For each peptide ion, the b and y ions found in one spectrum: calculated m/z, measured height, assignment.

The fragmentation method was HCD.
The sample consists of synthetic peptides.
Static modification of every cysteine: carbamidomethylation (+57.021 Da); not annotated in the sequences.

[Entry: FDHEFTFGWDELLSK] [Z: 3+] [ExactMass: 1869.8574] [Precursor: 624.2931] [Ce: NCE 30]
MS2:
147.1128   386 [y1+]
234.1448   449 [y2+]
347.2289   232 [y3+]
400.1616   120 [b3+]
445.7346   147 [y7++]
460.3130   111 [y4+]
491.2087   72 [b8++]
529.2042   207 [b4+]
589.3555   248 [y5+]
676.2725   203 [b5+]
704.3825   1000 [y6+]
777.3203   333 [b6+]
890.4618   281 [y7+]
924.3887   90 [b7+]
947.4833   604 [y8+]
981.4101   261 [b8+]
END

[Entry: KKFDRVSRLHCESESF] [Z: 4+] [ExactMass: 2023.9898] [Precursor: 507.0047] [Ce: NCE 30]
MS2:
129.1022   203 [b2++]
166.0863   1000 [y1+]
253.1183   392 [y2+]
257.1972   19 [b2+]
338.2005   7 [b5++]
423.2509   7 [b10+++]
476.5945   13 [b11+++]
509.3012   13 [b8++]
519.2925   16 [b4+]
519.6086   168 [b12+++]
548.6193   343 [b13+++]
565.8433   9 [b9++]
591.6335   859 [b14+++]
620.6442   742 [b15+++]
634.3727   69 [b10++]
714.3881   13 [b11++]
778.9094   104 [b12++]
822.4254   56 [b13++]
886.9467   186 [b14++]
END

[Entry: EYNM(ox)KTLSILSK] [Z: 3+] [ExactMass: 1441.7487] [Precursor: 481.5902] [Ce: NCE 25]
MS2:
147.1128   55 [y1+]
174.1181   6 [y3++]
230.6601   36 [y4++]
234.1448   195 [y2+]
274.1761   78 [y5++]
293.1132   19 [b2+]
330.7182   35 [y6++]
347.2289   363 [y3+]
381.2420   10 [y7++]
392.1707   13 [b6++]
445.2895   93 [y8++]
448.7128   6 [b7++]
460.3130   223 [y4+]
492.2288   3 [b8++]
518.8072   127 [y9++]
547.3450   1000 [y5+]
575.8287   351 [y10++]
648.8289   7 [b11++]
657.3603   62 [y11++]
660.4291   236 [y6+]
761.4767   74 [y7+]
783.3342   15 [b6+]
889.5717   15 [y8+]
896.4182   3 [b7+]
983.4503   4 [b8+]
1096.5343   2 [b9+]
END

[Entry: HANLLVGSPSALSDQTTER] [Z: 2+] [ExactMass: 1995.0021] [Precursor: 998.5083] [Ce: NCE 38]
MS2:
175.1190   263 [y1+]
209.1033   1000 [b2+]
304.1616   35 [y2+]
323.1462   660 [b3+]
405.2092   32 [y3+]
436.2303   764 [b4+]
506.2569   71 [y4+]
549.3143   538 [b5+]
634.3155   763 [y5+]
648.3828   176 [b6+]
749.3424   33 [y6+]
792.4363   36 [b8+]
836.3745   74 [y7+]
949.4585   89 [y8+]
1020.4956   94 [y9+]
1107.5277   35 [y10+]
1204.5804   534 [y11+]
1291.6124   204 [y12+]
1348.6339   958 [y13+]
1447.7023   438 [y14+]
1560.7864   187 [y15+]
1787.9133   29 [y17+]
END

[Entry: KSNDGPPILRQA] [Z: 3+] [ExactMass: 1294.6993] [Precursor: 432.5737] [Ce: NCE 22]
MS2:
218.1135   7 [y2+]
223.1057   17 [b4++]
244.1530   33 [y4++]
251.6164   90 [b5++]
300.1428   390 [b6++]
330.1772   6 [b3+]
348.6692   325 [b7++]
349.2214   111 [y6++]
374.2146   118 [y3+]
397.7478   131 [y7++]
405.2112   23 [b8++]
426.2585   7 [y8++]
445.2041   43 [b4+]
461.7533   4 [b9++]
487.2987   703 [y4+]
502.2256   932 [b5+]
539.8038   32 [b10++]
599.2784   192 [b6+]
600.3828   271 [y5+]
603.8331   44 [b11++]
696.3311   7 [b7+]
697.4355   1000 [y6+]
794.4883   13 [y7+]
809.4152   90 [b8+]
END

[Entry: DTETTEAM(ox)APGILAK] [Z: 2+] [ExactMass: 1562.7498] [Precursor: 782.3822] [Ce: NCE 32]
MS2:
147.1128   181 [y1+]
217.0819   217 [b2+]
218.1499   234 [y2+]
331.2340   353 [y3+]
346.1245   142 [b3+]
444.2546   24 [y9++]
444.3181   38 [y4+]
447.1722   102 [b4+]
501.3395   56 [y5+]
548.2198   24 [b5+]
598.3923   1000 [y6+]
669.4294   467 [y7+]
748.2996   48 [b7+]
816.4648   252 [y8+]
887.5019   487 [y9+]
1016.5445   312 [y10+]
1117.5922   261 [y11+]
1218.6399   138 [y12+]
1347.6825   33 [y13+]
END

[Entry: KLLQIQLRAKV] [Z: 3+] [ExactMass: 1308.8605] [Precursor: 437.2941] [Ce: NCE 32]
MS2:
118.0863   944 [y1+]
159.1128   228 [y3++]
242.1863   323 [b2+]
355.2704   150 [b3+]
414.2767   97 [y7++]
473.3195   207 [y4+]
478.3060   178 [y8++]
483.3289   100 [b4+]
532.8506   118 [b9++]
534.8480   353 [y9++]
586.4035   560 [y5+]
714.4621   1000 [y6+]
827.5461   956 [y7+]
955.6047   535 [y8+]
END

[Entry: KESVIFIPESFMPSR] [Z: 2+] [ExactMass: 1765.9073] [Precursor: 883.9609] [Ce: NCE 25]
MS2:
175.1190   86 [y1+]
258.1448   116 [b2+]
444.2453   99 [b4+]
557.3293   237 [b5+]
704.3978   119 [b6+]
724.3447   62 [y6+]
817.4818   483 [b7+]
950.4400   1000 [y8+]
1063.5240   288 [y9+]
1210.5925   482 [y10+]
1323.6765   341 [y11+]
1509.7770   155 [y13+]
END

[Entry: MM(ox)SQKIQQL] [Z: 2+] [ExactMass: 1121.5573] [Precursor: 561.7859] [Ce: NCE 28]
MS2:
132.1019   92 [y1+]
260.1605   309 [y2+]
279.0832   536 [b2+]
366.1152   91 [b3+]
388.2191   65 [y3+]
432.2093   129 [b7++]
494.1738   148 [b4+]
496.2386   214 [b8++]
501.3031   31 [y4+]
622.2687   109 [b5+]
629.3981   172 [y5+]
735.3528   297 [b6+]
757.4567   82 [y6+]
844.4887   1000 [y7+]
863.4114   441 [b7+]
991.5241   236 [y8+]
END

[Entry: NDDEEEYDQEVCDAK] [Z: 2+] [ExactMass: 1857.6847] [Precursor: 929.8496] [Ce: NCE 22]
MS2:
147.1128   118 [y1+]
218.1499   154 [y2+]
230.0771   277 [b2+]
333.1768   236 [y3+]
345.1041   152 [b3+]
474.1467   350 [b4+]
493.2075   788 [y4+]
592.2759   370 [y5+]
603.1893   379 [b5+]
693.2799   14 [y11++]
721.3185   281 [y6+]
732.2319   399 [b6+]
757.8012   11 [y12++]
815.3147   102 [y13++]
849.3771   270 [y7+]
872.8281   45 [y14++]
895.2952   290 [b7+]
964.4041   835 [y8+]
1010.3221   177 [b8+]
1127.4674   1000 [y9+]
1138.3807   130 [b9+]
1256.5100   708 [y10+]
1267.4233   186 [b10+]
1366.4917   293 [b11+]
1385.5526   432 [y11+]
1514.5951   170 [y12+]
1526.5223   56 [b12+]
1629.6221   141 [y13+]
1641.5493   95 [b13+]
1712.5864   68 [b14+]
END

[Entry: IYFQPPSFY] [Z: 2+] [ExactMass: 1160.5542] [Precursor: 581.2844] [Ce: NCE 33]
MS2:
182.0812   712 [y1+]
277.1547   472 [b2+]
329.1496   204 [y2+]
424.2231   105 [b3+]
513.2344   120 [y4+]
552.2817   130 [b4+]
610.2871   1000 [y5+]
980.4876   154 [b8+]
END

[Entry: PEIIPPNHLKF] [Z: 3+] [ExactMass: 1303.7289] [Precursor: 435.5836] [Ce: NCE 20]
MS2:
166.0863   130 [y1+]
227.1026   355 [b2+]
272.6657   71 [y4++]
294.1812   41 [y2+]
340.1867   242 [b3+]
378.2136   18 [y6++]
407.2653   60 [y3+]
426.7400   1000 [y7++]
449.7427   66 [b8++]
453.2708   272 [b4+]
483.2820   157 [y8++]
506.2847   30 [b9++]
539.8240   101 [y9++]
544.3242   91 [y4+]
550.3235   91 [b5+]
570.3322   73 [b10++]
604.3453   99 [y10++]
658.3671   65 [y5+]
755.4199   113 [y6+]
761.4192   33 [b7+]
852.4727   341 [y7+]
965.5567   15 [y8+]
END

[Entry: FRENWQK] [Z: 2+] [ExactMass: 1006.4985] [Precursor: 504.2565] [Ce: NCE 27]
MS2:
147.1128   781 [y1+]
275.1714   158 [y2+]
288.1505   11 [y4++]
304.1768   98 [b2+]
367.1745   485 [b5++]
430.7223   51 [y6++]
431.2037   186 [b6++]
433.2194   109 [b3+]
461.2507   74 [y3+]
547.2623   438 [b4+]
575.2936   73 [y4+]
704.3362   107 [y5+]
733.3416   781 [b5+]
860.4373   11 [y6+]
861.4002   1000 [b6+]
END